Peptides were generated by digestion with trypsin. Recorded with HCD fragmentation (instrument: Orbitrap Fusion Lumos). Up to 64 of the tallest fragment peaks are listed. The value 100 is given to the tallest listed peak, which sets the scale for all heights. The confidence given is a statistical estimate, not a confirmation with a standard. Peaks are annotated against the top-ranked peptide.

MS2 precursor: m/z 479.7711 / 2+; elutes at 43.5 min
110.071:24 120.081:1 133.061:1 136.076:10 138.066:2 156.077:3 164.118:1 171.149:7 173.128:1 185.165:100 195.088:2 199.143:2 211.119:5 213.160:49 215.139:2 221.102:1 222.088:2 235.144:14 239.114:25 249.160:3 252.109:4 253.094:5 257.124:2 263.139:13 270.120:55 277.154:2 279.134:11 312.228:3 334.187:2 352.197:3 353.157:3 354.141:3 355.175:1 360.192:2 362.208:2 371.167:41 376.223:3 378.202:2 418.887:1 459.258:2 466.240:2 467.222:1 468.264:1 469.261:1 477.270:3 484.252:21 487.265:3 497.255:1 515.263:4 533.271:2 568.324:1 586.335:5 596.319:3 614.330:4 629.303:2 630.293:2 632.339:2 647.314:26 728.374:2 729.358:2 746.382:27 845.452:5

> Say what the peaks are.
185.165: a2 | 270.120: y2 | 213.160: b2 | 371.167: y3 | 746.382: y6 | 647.314: y5 | 239.114: int TH | 110.071: imm. H | 484.252: y4 | 235.144: int VY-CO | 263.139: int VY | 136.076: imm. Y | 171.149: int VV-CO | 211.119: int TH-CO | 845.452: y7 | 253.094: y2-NH3 | 515.263: int YITH | 252.109: y2-H2O | 376.223: int VYI | 354.141: y3-NH3 | 312.228: b3 | 352.197: int ITH | 477.270: int VYIT | 353.157: y3-H2O | 249.160: int YI-CO | 199.143: int VV | 729.358: y6-NH3 | 277.154: int YI | 466.240: y4-H2O | 728.374: y6-H2O | 378.202: int YIT | 215.139: int IT | 362.208: int VVY | 360.192: int YIT-H2O | 334.187: int ITH-H2O | 630.293: y5-NH3 | 629.303: y5-H2O | 133.061: y1 | 221.102: int TH-H2O | 467.222: y4-NH3

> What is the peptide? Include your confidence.
LVVYITHN (prob. 99%)

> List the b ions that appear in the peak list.
b2 and b3.

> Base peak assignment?
The peak at m/z 185.165 is a2: the first 2 residues (LV), charge 1+, minus CO.

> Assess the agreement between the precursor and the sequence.
Since the calculated m/z is 479.7715, the error works out to -0.8 ppm.

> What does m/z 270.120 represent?
The annotation at m/z 270.120 is y2, which stands for the last 2 residues (HN), charge 1+.